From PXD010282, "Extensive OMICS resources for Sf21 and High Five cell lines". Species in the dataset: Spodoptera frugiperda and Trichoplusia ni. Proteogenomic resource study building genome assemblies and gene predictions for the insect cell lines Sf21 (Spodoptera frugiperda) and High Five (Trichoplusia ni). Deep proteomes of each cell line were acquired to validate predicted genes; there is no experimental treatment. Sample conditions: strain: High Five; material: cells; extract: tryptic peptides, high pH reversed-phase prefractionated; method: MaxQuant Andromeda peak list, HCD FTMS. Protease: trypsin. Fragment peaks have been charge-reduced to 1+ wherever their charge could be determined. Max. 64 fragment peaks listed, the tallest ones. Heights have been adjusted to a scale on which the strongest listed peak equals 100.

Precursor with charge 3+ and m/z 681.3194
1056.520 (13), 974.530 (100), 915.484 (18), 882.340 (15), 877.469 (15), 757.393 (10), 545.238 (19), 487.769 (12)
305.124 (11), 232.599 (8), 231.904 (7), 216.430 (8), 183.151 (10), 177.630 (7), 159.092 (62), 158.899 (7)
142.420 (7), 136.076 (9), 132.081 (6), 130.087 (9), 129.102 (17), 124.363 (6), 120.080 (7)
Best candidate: NKYDSGC(+57.02)GWPAFNDVLAK
Assignment confidence: 60%
Precursor neutral mass: 2040.936 Da
What each peak is: y(8) = 877.469, y(9) = 974.530, y(9)²⁺ = 487.769, b(8) = 882.340, y(1)-H2O = 129.102, y(1)-NH3 = 130.087, internal PAFND = 545.238, imm F = 120.080, imm Y = 136.076, imm W = 159.092